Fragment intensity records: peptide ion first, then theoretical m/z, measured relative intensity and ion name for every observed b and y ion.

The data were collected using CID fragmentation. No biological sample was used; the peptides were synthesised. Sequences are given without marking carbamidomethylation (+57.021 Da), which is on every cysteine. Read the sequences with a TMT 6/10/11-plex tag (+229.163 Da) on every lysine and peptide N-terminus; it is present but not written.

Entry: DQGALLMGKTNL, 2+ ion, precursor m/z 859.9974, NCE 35
345.197 <44> "b1"
446.760 <1> "y6++"
473.256 <11> "b2"
530.277 <13> "b3"
559.844 <1> "y8++"
601.314 <33> "b4"
686.905 <42> "b9++"
687.902 <17> "y11++"
704.450 <9> "y4"
714.398 <43> "b5"
737.429 <29> "b10++"
761.472 <45> "y5"
794.450 <98> "b11++"
827.482 <100> "b6"
892.512 <40> "y6"
958.523 <24> "b7"
1005.596 <34> "y7"
1015.544 <8> "b8"
1118.681 <21> "y8"
1189.718 <6> "y9"
1246.739 <20> "y10"
1372.802 <3> "b9"
1374.798 <28> "y11"
1473.850 <1> "b10"

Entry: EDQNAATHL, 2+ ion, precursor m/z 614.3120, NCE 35
221.126 <1> "y4++"
269.161 <35> "y2"
359.213 <7> "b1"
370.208 <18> "y3"
377.696 <3> "y7++"
441.246 <8> "y4"
474.240 <31> "b2"
512.283 <10> "y5"
548.765 <81> "b8++"
602.298 <6> "b3"
626.326 <1> "y6"
716.341 <12> "b4"
754.384 <12> "y7"
787.378 <21> "b5"
858.415 <58> "b6"
869.411 <4> "y8"
959.463 <100> "b7"

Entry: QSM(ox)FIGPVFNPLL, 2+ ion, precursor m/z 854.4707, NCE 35
342.239 <52> "y3"
358.229 <3> "b1"
445.261 <3> "b2"
456.282 <42> "y4"
592.296 <10> "b3"
603.350 <23> "y5"
702.419 <5> "y6"
739.365 <100> "b4"
799.471 <34> "y7"
909.470 <39> "b6"
969.577 <24> "y9"
1105.591 <68> "b8"
1116.645 <6> "y10"
1252.660 <60> "b9"
1350.713 <8> "y12"
1366.703 <100> "b10"